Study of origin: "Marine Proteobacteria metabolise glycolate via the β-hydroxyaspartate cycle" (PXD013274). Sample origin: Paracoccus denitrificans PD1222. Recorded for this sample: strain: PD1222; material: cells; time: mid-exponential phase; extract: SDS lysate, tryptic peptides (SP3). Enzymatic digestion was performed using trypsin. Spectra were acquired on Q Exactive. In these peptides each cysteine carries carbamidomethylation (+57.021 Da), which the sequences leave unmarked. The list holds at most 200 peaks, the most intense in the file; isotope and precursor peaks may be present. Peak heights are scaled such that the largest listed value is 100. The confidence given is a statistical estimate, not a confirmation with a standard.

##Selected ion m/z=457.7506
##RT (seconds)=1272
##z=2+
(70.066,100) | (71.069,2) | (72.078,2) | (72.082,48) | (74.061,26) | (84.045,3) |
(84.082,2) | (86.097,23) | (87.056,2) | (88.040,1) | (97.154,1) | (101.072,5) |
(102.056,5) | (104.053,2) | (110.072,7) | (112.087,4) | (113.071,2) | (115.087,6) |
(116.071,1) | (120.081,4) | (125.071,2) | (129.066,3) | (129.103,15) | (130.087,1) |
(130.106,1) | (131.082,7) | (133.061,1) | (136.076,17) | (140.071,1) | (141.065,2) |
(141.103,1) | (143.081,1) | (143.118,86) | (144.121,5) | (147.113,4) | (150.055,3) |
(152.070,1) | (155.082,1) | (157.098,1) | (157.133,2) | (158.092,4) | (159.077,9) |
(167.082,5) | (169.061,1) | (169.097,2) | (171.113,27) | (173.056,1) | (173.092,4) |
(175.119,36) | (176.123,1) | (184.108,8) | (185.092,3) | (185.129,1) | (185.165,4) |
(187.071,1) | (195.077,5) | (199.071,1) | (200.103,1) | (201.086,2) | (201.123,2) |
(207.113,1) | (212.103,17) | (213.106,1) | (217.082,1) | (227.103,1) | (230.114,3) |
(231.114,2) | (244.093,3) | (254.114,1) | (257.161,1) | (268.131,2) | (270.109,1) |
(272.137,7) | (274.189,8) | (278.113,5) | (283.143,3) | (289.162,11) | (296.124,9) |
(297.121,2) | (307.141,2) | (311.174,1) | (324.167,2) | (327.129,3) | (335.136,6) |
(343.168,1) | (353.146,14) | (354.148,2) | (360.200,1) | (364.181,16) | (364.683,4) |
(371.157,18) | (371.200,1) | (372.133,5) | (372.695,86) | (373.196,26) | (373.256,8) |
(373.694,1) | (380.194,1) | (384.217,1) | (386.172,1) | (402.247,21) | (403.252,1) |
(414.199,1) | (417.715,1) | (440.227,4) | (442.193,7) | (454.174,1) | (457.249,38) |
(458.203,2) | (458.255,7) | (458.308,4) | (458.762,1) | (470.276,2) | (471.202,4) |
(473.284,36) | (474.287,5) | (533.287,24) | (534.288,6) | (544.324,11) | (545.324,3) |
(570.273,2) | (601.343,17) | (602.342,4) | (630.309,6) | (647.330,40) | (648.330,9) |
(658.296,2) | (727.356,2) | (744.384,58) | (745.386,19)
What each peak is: {"175.119": "y(1) +R", "274.189": "y(2) +V", "373.256": "y(3) +V", "533.287": "y(4) +C", "647.330": "y(5) +N", "324.167": "y(5)++", "744.384": "y(6) +P", "372.695": "y(6)++", "171.113": "b(2) +AV", "158.092": "y(1)-NH3", "257.161": "y(2)-NH3", "630.309": "y(5)-NH3", "727.356": "y(6)-NH3", "364.181": "y(6)-NH3++", "143.118": "a(2)", "184.108": "internal-PN-CO", "212.103": "internal-PN", "311.174": "internal-VPN", "372.133": "internal-PNC", "471.202": "internal-VPNC", "570.273": "internal-PNCVV", "70.066": "P immonium", "72.082": "V immonium", "87.056": "N immonium", "112.087": "R-NH3 immonium", "71.069": "P immonium isotope", "144.121": "a(2) isotope", "176.123": "y(1) isotope", "213.106": "internal-PN isotope", "364.683": "y(6)-NH3++ isotope", "373.196": "y(6)++ isotope", "373.694": "y(6)++ 2nd isotope", "534.288": "y(4) isotope", "648.330": "y(5) isotope", "745.386": "y(6) isotope"}
Proposed sequence: AVPNCVVR, probability 90%
Elemental formula: C38H67N13O11S | Theoretical neutral mass: 913.4804 Da | Precursor error: +6.9 ppm | Bonds covered: 6 of 7 | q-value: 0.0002 | Protein: 2,3,4,5-tetrahydropyridine-2,6-dicarboxylate N-succinyltransferase (dapD, A1B507) | Protein positions: 108-115 | Neutral mass: 913.487 Da